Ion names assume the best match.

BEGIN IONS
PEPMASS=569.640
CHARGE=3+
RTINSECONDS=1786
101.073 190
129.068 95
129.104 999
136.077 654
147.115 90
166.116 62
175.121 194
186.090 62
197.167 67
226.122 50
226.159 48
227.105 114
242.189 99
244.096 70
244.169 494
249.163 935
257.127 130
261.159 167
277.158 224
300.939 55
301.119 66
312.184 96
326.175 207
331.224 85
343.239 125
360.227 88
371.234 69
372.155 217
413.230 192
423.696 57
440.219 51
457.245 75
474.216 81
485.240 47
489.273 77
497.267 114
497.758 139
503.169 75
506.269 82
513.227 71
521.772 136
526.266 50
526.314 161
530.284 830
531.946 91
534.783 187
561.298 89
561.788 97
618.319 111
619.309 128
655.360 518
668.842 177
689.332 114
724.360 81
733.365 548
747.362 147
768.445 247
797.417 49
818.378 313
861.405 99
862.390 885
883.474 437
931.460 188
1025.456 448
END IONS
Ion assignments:
175.121: y1+ +R
331.224: y2+ +R
166.116: y2++
619.309: y10++
668.842: y11++ +V
733.365: y12++ +E
797.417: y13++ +K
531.946: y13+++
242.189: b2+ +LK
371.234: b3+ +E
724.360: y12-H2O++
343.239: a3+
101.073: Q immonium
136.077: Y immonium
Proposed peptides:
1. LKEVSEQNGYIDRR (fairly high, 90%)
Modified residues: none
Elemental formula: C72H119N23O25
Matched intensity: 20%
Cleavages seen: 6 of 13
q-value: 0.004
Measured neutral mass: 1705.898 Da
Further peaks fit a co-eluting peptide: AGQDIELTHR, 2+, precursor 570.30. Ions: b2+ 129.068, b3+ 257.127, y2+ 312.184, b4+ 372.155, y3+ 413.230, b5+ 485.240, y4+ 526.314, y5+ 655.360, y6+ 768.445, y7+ 883.474

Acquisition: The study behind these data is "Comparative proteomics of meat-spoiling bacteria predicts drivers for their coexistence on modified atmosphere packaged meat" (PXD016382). The sample: material: bacterial cells; medium: meat simulation medium; time: exponential growth phase. Cleaved with trypsin. For these measurements the instrument was Q Exactive HF-X and fragmentation was done by HCD.